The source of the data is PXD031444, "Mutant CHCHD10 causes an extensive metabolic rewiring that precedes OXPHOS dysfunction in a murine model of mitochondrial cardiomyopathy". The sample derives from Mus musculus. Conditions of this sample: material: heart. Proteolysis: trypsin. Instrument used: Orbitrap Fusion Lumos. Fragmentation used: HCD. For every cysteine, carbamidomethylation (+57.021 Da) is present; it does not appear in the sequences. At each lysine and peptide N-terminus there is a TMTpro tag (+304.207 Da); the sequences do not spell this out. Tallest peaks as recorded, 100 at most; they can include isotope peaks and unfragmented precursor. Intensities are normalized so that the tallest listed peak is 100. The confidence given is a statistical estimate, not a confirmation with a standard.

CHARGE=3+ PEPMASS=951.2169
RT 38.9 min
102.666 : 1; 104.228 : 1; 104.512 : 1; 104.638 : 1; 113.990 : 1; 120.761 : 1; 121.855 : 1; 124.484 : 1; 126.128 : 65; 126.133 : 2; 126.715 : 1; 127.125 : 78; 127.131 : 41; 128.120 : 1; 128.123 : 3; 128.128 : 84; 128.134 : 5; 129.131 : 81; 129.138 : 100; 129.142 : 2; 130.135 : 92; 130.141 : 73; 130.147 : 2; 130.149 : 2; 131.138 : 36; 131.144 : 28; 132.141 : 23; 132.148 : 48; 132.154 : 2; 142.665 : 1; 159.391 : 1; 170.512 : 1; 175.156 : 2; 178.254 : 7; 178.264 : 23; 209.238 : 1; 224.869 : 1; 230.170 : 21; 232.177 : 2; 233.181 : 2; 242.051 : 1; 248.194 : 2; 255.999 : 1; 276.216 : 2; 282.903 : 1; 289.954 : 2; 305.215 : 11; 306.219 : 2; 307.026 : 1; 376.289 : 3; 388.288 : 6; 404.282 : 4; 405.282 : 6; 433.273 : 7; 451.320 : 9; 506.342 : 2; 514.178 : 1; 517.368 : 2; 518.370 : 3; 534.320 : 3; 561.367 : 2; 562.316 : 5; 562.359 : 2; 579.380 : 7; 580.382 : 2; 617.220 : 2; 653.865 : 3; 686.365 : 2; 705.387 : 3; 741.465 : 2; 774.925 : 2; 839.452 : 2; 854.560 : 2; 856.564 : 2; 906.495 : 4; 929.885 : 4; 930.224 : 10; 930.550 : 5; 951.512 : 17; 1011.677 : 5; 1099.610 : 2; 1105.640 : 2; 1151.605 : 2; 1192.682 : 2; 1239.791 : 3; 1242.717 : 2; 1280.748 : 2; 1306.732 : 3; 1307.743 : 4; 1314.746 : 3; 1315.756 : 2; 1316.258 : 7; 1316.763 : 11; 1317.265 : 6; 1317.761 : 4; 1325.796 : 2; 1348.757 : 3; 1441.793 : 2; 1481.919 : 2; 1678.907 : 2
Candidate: QEM[Oxidation]NKDLEEVKQK (confidence 99%)
Modifications: oxidation on M3
Elemental formula: C99[13C]28H215N23[15N]8O38S
Monoisotopic mass: 2850.6267 Da
Precursor mass error: +0.8 ppm
Intensity explained: 81%
Observed mass: 2850.629 Da
Peak labels: 129.138 tag reporter | 130.135 tag reporter | 128.128 tag reporter | 129.131 tag reporter | 127.125 tag reporter | 130.141 tag reporter | 126.128 tag reporter | 132.148 tag reporter | 127.131 tag reporter | 131.138 tag reporter | 131.144 tag reporter | 132.141 tag reporter | 305.215 whole tag | 930.224 parent-CH4SO³⁺ M+1 | 451.320 y1 | 579.380 y2 | 433.273 b1 | 405.282 a1 | 128.134 tag reporter | 1011.677 y3 | 930.550 parent-CH4SO³⁺ M+2 | 562.316 b2 | 1307.743 b6-CH4SO M+1 | 929.885 parent-CH4SO³⁺ | 534.320 a2 | 1306.732 b6-CH4SO | 128.123 tag reporter | 1239.791 y5 | 130.147 tag reporter | 126.133 tag reporter | 132.154 tag reporter | 1481.919 y7 | 506.342 y3²⁺ | 580.382 y2 M+1 | 129.142 tag reporter | 741.465 y7²⁺ | 306.219 whole tag M+1 | 561.367 y2-H2O